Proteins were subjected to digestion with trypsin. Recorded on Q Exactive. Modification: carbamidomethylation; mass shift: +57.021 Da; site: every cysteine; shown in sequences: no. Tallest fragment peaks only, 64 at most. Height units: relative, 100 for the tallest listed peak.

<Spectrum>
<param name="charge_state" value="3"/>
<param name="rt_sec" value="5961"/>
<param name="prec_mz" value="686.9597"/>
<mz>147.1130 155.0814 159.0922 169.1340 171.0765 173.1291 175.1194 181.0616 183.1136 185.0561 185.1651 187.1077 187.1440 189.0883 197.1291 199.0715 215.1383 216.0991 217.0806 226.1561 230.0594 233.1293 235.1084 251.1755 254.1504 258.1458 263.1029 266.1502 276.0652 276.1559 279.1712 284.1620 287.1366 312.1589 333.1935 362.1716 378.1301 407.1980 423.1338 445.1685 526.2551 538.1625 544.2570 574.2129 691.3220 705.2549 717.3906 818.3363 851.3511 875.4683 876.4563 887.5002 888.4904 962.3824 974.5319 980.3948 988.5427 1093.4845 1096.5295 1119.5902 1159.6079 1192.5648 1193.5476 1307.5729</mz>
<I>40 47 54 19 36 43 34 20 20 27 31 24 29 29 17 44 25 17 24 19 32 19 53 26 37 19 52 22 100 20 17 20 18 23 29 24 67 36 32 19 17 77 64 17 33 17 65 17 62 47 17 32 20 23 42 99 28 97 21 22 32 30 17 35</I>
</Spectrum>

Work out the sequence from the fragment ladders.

Neutral mass 2057.857 Da (precursor m/z 686.9597, 3+).

From a start of water plus a proton (19.018), the y ions read from the C-terminal end:
y1 147.1130: +128.0952 = K
y2 276.1559: +129.0429 = E
y3 407.1980: +131.0421 = M
y4 544.2570: +137.0590 = H
y5 691.3220: +147.0650 = F
y6 851.3511: +160.0291 = C(+57.02)
y7 980.3948: +129.0437 = E
y8 1093.4845: +113.0897 = L/I
y9 1192.5648: +99.0803 = V
y10 1307.5729: +115.0081 = D
Last y ion to MH+: 751.29 = a stretch of undetermined residues

Combined: <gap 751.29>DVLECFHMEK. These steps give only the mass of each gap. I and L are not distinguished.

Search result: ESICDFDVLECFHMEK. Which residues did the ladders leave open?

Gap 751.29 -> ESIC(+57.02)DF (751.285)
The whole peptide comes to 2057.853 Da, against 2057.857 measured.

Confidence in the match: near certain
Explained peaks:
mz,ion
147.1130,y1
276.1559,y2
407.1980,y3
544.2570,y4
691.3220,y5
851.3511,y6
980.3948,y7
1093.4845,y8
1192.5648,y9
1307.5729,y10
217.0806,b2
258.1458,y2-H2O
962.3824,y7-H2O
199.0715,b2-H2O
312.1589,b3-H2O
189.0883,a2
362.1716,int. FDV
378.1301,int. DFD
423.1338,int. CDF
445.1685,int. CFH
538.1625,int. CDFD
574.2129,int. ECFH